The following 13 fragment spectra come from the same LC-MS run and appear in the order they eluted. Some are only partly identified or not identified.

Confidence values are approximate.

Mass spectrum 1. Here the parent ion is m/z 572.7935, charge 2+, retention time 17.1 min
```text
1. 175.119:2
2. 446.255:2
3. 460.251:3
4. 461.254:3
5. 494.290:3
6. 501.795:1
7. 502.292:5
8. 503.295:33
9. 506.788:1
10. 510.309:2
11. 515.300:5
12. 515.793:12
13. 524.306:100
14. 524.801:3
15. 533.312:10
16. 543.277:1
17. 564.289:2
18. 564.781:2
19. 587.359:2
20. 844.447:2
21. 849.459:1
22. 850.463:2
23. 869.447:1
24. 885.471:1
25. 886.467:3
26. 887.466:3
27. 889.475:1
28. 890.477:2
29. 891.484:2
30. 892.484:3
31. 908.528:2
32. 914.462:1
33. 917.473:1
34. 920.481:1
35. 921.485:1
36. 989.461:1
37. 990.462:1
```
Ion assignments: 175.119 is y1, 460.251 is y4, 587.359 is b3-H3PO4, 564.289 is prec-NH3++
Candidate: (+304.21)-GRS(+79.97)PTSR (90%)
Measured neutral mass: 1143.572 Da | Stretches of unproven order: G1-S3, P4-S6

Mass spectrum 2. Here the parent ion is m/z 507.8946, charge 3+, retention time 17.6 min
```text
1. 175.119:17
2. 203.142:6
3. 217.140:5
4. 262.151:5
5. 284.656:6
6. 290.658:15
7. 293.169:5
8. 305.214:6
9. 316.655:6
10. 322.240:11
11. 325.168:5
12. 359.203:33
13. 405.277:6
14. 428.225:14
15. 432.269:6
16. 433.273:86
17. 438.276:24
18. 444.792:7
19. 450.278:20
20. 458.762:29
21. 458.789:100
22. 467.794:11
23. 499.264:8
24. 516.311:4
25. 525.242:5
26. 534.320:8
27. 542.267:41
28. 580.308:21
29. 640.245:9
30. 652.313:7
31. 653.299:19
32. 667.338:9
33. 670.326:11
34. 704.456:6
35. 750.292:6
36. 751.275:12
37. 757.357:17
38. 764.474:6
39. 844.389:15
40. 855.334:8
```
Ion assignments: 175.119 is y1, 262.151 is y2, 359.203 is y3, 640.245 is y5, 855.334 is y7, 433.273 is b1, 580.308 is b2, 667.338 is b3, 428.225 is y4-H3PO4, 542.267 is y5-H3PO4, 670.326 is y6-H3PO4, 750.292 is y6-H2O, 751.275 is y6-NH3, 757.357 is y7-H3PO4, 844.389 is y8-H3PO4, 516.311 is b2-CH4SO, 405.277 is a1, 305.214 is tag ion
Candidate: (+304.21)-QM(+15.99)SSQNS(+79.97)PSR (98%)
Measured neutral mass: 1520.662 Da | Stretches of unproven order: S4-Q5, N6-S7

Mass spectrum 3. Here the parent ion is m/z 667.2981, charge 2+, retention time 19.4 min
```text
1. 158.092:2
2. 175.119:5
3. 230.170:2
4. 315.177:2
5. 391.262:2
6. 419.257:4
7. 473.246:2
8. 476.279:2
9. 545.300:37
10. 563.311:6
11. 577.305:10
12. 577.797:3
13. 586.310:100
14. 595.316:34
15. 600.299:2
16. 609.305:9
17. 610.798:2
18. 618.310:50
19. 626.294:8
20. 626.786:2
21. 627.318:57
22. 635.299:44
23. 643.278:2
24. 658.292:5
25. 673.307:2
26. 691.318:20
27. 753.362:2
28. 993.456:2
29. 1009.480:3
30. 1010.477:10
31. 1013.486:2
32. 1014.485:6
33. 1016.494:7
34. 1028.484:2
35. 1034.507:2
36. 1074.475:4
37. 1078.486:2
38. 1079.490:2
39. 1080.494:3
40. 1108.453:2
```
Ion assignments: 175.119 is y1, 691.318 is y7, 419.257 is b1, 476.279 is b2, 643.278 is b3, 158.092 is y1-NH3, 315.177 is y3-CH4SO, 473.246 is y5-CH4SO, 627.318 is y7-CH4SO, 673.307 is y7-H2O, 545.300 is b3-H3PO4, 391.262 is a1, 618.310 is prec-H3PO4++, 635.299 is prec-CH4SO++, 658.292 is prec-H2O++
Candidate: (+304.21)-NGS(+79.97)PGGTGM(+15.99)R (90%)
Measured neutral mass: 1332.582 Da | Stretches of unproven order: P4-M9

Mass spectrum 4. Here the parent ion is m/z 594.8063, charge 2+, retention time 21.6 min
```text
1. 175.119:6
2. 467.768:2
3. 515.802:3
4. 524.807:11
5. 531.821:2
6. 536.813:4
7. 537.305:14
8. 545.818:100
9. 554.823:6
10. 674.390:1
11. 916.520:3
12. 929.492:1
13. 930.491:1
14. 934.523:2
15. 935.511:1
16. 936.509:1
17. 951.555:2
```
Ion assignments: 175.119 is y1, 674.390 is b4-H3PO4, 916.520 is b6-H3PO4, 545.818 is prec-H3PO4++
Candidate: (+304.21)-RS(+79.97)GSLER (45%); or (+304.21)-RSGS(+79.97)LER (45%)
The doubt is over which residue is modified.
Measured neutral mass: 1187.598 Da

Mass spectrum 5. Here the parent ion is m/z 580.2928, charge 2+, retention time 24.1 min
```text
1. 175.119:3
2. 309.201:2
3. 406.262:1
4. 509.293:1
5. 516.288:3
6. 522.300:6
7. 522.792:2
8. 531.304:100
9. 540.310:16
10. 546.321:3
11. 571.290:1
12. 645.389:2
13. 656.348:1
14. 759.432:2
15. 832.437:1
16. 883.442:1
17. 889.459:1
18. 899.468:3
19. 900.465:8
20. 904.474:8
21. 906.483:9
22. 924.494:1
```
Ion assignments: 175.119 is y1, 516.288 is y4, 406.262 is b1, 656.348 is y6-H3PO4, 546.321 is b3-H3PO4, 645.389 is b4-H3PO4, 759.432 is b5-H3PO4, 531.304 is prec-H3PO4++, 571.290 is prec-H2O++
Candidate: (+304.21)-TAS(+79.97)VNQR (98%)
Measured neutral mass: 1158.571 Da | Stretches of unproven order: A2-S3, V4-Q6

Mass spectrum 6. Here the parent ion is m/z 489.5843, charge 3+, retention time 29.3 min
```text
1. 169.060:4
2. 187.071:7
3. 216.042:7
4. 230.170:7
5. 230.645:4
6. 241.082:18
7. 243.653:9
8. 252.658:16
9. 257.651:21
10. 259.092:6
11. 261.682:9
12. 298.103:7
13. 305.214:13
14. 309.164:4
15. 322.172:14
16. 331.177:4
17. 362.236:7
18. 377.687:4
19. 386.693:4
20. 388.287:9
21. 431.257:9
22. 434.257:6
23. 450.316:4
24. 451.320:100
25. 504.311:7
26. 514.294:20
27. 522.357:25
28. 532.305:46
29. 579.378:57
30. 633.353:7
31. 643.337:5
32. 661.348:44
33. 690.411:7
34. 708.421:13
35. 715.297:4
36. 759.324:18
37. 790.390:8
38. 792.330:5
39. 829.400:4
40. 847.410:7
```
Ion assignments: 451.320 is y1, 522.357 is y2, 261.682 is y2++, 579.378 is y3, 708.421 is y4, 362.236 is b1, 759.324 is b4, 690.411 is y4-H2O, 431.257 is b2-H3PO4, 532.305 is b3-H3PO4, 661.348 is b4-H3PO4, 790.390 is b5-H3PO4, 847.410 is b6-H3PO4, 169.060 is EG-H2O internal, 187.071 is EG internal, 241.082 is EE-H2O internal, 259.092 is EE internal, 305.214 is tag ion
Candidate: (+304.21)-GS(+79.97)TEEGAK(+304.21) (90%); or (+304.21)-GST(+79.97)EEGAK(+304.21) (10%)
The doubt is over which residue is modified.
Measured neutral mass: 1465.731 Da | Stretches of unproven order: S2-E4

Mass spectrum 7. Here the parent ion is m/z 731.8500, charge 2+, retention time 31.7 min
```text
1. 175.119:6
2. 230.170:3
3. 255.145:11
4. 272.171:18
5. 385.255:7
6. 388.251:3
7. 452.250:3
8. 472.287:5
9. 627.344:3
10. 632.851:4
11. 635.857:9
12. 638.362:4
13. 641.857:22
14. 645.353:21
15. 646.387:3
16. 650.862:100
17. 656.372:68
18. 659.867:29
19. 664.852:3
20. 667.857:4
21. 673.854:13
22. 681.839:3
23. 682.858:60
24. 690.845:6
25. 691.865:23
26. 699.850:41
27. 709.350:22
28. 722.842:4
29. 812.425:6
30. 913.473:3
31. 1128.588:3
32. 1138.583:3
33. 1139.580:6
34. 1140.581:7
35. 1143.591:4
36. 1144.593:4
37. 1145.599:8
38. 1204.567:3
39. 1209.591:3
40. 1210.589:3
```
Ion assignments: 175.119 is y1, 272.171 is y2, 385.255 is y3, 472.287 is y4, 656.372 is y6, 452.250 is b1, 255.145 is y2-NH3, 638.362 is y6-H2O, 812.425 is y8-H3PO4, 913.473 is y9-H3PO4, 709.350 is b4-H3PO4, 682.858 is prec-H3PO4++, 699.850 is prec-CH4SO++, 722.842 is prec-H2O++
Candidate: (+304.21)-M(+15.99)TSS(+79.97)PSSIPR (95%)
Measured neutral mass: 1461.685 Da | Stretches of unproven order: T2-S4, P5-S6

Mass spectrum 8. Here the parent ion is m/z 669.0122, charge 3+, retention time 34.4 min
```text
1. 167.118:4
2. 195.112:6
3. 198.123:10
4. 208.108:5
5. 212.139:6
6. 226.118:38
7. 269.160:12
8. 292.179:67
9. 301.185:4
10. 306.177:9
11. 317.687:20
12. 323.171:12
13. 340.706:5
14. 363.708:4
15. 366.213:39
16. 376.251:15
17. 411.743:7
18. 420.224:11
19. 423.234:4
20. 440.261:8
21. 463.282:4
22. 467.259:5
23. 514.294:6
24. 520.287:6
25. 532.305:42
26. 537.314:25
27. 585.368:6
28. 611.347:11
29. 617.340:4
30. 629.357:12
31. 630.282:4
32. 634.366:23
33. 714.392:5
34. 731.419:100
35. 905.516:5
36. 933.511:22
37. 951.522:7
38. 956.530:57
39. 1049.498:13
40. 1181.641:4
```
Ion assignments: 440.261 is y4, 537.314 is y5, 269.160 is y5++, 634.366 is y6, 317.687 is y6++, 731.419 is y7, 366.213 is y7++, 956.530 is y9, 1181.641 is y11, 376.251 is b1, 463.282 is b2, 630.282 is b3, 1049.498 is b7, 423.234 is y4-NH3, 520.287 is y5-NH3, 617.340 is y6-NH3, 714.392 is y7-NH3, 532.305 is b3-H3PO4, 629.357 is b4-H3PO4, 951.522 is b7-H3PO4, 167.118 is PP-CO internal, 195.112 is PP internal, 198.123 is PQ-CO internal, 226.118 is PQ internal, 323.171 is PPQ internal, 420.224 is PPPQ internal
Candidate: (+304.21)-ASS(+79.97)PPPQPQPPPPPAR (95%)
Measured neutral mass: 2004.015 Da | Stretches of unproven order: P6-Q7, P8-Q9, P13-R16

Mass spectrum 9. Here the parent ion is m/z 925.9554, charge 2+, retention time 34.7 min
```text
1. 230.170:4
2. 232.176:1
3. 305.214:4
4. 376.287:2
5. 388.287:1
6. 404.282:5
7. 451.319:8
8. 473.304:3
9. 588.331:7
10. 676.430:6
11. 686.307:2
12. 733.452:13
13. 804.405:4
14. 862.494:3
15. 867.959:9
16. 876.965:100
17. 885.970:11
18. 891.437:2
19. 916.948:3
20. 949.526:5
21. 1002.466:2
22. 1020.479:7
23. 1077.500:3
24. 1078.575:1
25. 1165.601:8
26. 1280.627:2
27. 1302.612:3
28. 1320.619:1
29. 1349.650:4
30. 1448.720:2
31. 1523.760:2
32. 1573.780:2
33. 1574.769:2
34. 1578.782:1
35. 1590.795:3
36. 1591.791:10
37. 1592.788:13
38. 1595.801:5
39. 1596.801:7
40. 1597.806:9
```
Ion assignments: 451.319 is y1, 676.430 is y3, 733.452 is y4, 862.494 is y5, 949.526 is y6, 1078.575 is y7, 1165.601 is y8, 1280.627 is y9, 404.282 is b1, 686.307 is b3, 1349.650 is y10-H3PO4, 473.304 is b2-H3PO4, 588.331 is b3-H3PO4, 804.405 is b5-H3PO4, 891.437 is b6-H3PO4, 1020.479 is b7-H3PO4, 1077.500 is b8-H3PO4, 1302.612 is b10-H3PO4, 376.287 is a1, 876.965 is prec-H3PO4++, 916.948 is prec-H2O++, 305.214 is tag ion
Candidate: (+304.21)-VS(+79.97)DSESEGPQK(+304.21) (99%)
Measured neutral mass: 1849.896 Da | Stretches of unproven order: P9-Q10

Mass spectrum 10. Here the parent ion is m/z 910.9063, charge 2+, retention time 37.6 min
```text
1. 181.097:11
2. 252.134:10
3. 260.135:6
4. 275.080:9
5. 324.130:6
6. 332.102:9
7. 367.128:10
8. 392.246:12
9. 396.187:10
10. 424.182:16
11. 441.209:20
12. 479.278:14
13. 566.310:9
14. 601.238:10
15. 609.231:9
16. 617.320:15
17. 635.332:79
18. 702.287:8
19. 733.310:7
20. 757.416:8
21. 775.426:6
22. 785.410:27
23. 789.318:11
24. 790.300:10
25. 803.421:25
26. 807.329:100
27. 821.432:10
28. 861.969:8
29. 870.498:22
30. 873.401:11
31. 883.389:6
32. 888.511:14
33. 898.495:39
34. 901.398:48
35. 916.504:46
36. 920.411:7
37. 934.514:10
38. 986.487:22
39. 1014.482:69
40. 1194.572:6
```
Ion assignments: 367.128 is y3, 609.231 is y6, 807.329 is y8, 920.411 is y9, 392.246 is b1, 479.278 is b2, 566.310 is b3, 733.310 is b4, 901.398 is b6, 1014.482 is b7, 789.318 is y8-H2O, 790.300 is y8-NH3, 635.332 is b4-H3PO4, 803.421 is b6-H3PO4, 883.389 is b6-H2O, 916.504 is b7-H3PO4, 1194.572 is b9-H2O, 873.401 is a6, 986.487 is a7, 275.080 is NC(+57.02) internal, 332.102 is GNC(+57.02) internal, 441.209 is PTAGN internal, 601.238 is PTAGNC(+57.02) internal
Candidate: (+304.21)-SSSS(+79.97)PALPTAGNC(+57.02)TS (98%)
Measured neutral mass: 1819.798 Da | Stretches of unproven order: P5-A6, P8-T9, A10-N12, C13-S15

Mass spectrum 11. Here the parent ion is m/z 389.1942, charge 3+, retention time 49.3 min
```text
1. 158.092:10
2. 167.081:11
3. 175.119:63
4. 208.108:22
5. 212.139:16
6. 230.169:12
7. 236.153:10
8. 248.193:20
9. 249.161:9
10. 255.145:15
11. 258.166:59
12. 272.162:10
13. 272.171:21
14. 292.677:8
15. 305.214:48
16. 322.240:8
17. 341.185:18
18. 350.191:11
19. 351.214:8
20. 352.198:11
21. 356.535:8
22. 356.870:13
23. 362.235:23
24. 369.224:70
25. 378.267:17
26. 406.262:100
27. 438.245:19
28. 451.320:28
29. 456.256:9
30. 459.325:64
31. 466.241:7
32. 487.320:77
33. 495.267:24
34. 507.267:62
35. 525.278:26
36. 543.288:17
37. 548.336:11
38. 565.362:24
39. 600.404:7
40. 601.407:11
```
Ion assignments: 175.119 is y1, 272.171 is y2, 369.224 is y3, 406.262 is b1, 272.162 is b2++, 158.092 is y1-NH3, 255.145 is y2-NH3, 351.214 is y3-H2O, 352.198 is y3-NH3, 438.245 is y4-H3PO4, 525.278 is y5-H3PO4, 350.191 is b4-H3PO4++, 378.267 is a1, 356.535 is prec-H3PO4+++, 305.214 is tag ion
Candidate: (+304.21)-THSS(+79.97)PPR (50%); or (+304.21)-THS(+79.97)SPPR (40%)
The doubt is over which residue is modified.
Measured neutral mass: 1164.561 Da

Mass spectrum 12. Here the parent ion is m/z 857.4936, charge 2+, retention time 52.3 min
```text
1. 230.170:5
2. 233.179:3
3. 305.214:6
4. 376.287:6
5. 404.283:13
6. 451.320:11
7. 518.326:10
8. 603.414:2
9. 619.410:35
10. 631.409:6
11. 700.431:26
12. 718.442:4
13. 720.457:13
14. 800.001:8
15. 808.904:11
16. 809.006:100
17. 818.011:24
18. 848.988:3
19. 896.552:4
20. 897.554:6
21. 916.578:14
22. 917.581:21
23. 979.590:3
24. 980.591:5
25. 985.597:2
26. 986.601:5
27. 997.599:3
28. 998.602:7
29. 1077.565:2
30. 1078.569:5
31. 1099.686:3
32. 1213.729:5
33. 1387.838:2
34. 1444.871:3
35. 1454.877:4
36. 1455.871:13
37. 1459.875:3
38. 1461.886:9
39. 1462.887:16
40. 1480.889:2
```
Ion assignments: 451.320 is y1, 619.410 is y3, 720.457 is y4, 916.578 is y6, 404.283 is b1, 518.326 is b2, 631.409 is b3, 985.597 is y7-H3PO4, 700.431 is b4-H3PO4, 896.552 is b6-H3PO4, 997.599 is b7-H3PO4, 1077.565 is b7-H2O, 376.287 is a1, 603.414 is a3, 305.214 is tag ion
Candidate: (+304.21)-VNLS(+79.97)PVTPAK(+304.21) (99%)
Measured neutral mass: 1712.973 Da | Stretches of unproven order: P5-V6, P8-A9

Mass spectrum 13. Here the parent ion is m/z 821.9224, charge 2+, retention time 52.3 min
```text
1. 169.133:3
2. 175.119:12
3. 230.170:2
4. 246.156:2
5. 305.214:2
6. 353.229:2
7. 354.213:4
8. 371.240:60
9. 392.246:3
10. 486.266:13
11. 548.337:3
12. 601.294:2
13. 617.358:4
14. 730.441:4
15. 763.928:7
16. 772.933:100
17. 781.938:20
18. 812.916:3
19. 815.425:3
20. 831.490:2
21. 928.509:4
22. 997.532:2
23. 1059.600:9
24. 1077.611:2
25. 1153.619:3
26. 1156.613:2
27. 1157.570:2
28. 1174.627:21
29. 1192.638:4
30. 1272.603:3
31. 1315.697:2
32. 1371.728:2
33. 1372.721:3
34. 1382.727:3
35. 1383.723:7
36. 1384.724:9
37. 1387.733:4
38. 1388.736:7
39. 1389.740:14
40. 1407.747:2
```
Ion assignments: 175.119 is y1, 371.240 is y3, 486.266 is y4, 601.294 is y5, 815.425 is y7, 928.509 is y8, 392.246 is b1, 548.337 is b3, 1157.570 is b8, 1272.603 is b9, 353.229 is y3-H2O, 354.213 is y3-NH3, 997.532 is y9-H3PO4, 1153.619 is y11-H3PO4, 617.358 is b4-H3PO4, 730.441 is b5-H3PO4, 831.490 is b6-H3PO4, 1059.600 is b8-H3PO4, 1174.627 is b9-H3PO4, 772.933 is prec-H3PO4++, 812.916 is prec-H2O++, 305.214 is tag ion
Candidate: (+304.21)-SGVS(+79.97)ITIDDPVR (99%)
Measured neutral mass: 1641.830 Da | Stretches of unproven order: G2-V3, T6-I7, P10-V11

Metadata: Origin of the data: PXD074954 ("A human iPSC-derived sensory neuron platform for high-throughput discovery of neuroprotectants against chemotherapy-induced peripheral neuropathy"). The biological source of the sample is Homo sapiens. Conditions of this sample: run type: fraction series; extract: Fe-NTA phosphopeptide enrichment; fraction: 9. Cleavage enzyme: trypsin. How were the spectra acquired? On Orbitrap Ascend, using HCD.